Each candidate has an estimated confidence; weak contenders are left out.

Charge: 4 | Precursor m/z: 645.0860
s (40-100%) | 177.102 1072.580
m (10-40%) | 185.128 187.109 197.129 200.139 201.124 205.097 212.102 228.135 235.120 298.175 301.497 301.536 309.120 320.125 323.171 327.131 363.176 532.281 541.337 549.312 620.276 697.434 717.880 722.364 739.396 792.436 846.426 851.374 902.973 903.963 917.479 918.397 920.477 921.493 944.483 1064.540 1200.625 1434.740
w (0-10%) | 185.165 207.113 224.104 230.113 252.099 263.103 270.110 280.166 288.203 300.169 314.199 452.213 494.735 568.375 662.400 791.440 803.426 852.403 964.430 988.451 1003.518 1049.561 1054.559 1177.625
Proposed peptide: GFDGPVTVIGAEPHQPYDRPPLSK [highly likely]
Modified residues: none; Formula: C117H177N31O35; Intensity explained: 38%; Bond coverage: 9 of 23; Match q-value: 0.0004; Precursor neutral mass: 2576.315 Da
Explained peaks:
ion	m/z
y5	541.34
y6	697.43
y9	1072.58
y10	1200.63
y12	1434.74
y12++	717.88
y15++	846.43
y16++	902.97
b2	205.10
b3	320.13
y9-H2O	1054.56
a2	177.10
internal-DGP	270.11
internal-PVT-H2O	280.17
internal-PVT	298.18
internal-PHQ	363.18

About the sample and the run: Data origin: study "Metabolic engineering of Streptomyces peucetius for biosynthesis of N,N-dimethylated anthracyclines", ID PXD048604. The analysed material came from Streptomyces peucetius subsp. caesius. The sample was digested using trypsin. Acquisition details: instrument Q Exactive HF, fragmentation HCD.